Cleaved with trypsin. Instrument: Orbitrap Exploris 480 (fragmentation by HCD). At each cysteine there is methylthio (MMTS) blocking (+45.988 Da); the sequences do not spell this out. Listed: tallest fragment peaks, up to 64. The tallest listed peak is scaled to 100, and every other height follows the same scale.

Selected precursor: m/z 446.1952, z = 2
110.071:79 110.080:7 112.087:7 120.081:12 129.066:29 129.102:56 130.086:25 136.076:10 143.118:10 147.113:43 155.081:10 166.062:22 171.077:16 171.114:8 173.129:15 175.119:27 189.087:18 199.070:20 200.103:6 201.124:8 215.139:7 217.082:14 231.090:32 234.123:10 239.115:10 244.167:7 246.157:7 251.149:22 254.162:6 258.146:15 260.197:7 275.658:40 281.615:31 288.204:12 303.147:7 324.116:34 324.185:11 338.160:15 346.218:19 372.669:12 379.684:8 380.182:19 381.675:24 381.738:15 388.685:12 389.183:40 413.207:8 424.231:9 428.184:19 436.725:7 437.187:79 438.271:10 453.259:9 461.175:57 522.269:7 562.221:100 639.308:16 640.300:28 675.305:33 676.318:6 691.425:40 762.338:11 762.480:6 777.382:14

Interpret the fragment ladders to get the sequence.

Charge 2+ and m/z 446.1952 put the neutral mass of the precursor at 890.376 Da.

y fragments, read from the C-terminus, starting with one water and one proton (19.018):
y1 175.119: +156.101 = R
y2 324.116: +148.997 = C(+45.99)
y3 461.175: +137.059 = H
y4 562.221: +101.046 = T
y5 675.305: +113.084 = L/I
y6 762.338: +87.033 = S
Taking the last y ion from MH+ leaves 129.05 = E

The matched sequence, ESLTHCR, has a theoretical mass of 890.374 Da. The ladders do not distinguish L from I.

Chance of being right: 0.99
Peaks accounted for:
110.071 immonium H
112.087 immonium R-17
173.129 int. SL-28
175.119 y1
189.087 a2
199.070 b2-18
201.124 int. SL
215.139 int. LT
217.082 b2
239.115 int. TH
281.615 y4^2
324.116 y2
338.160 y5^2
372.669 y6-18^2
381.675 y6^2
413.207 b4-18
437.187 precursor-18^2
461.175 y3
562.221 y4
675.305 y5
762.338 y6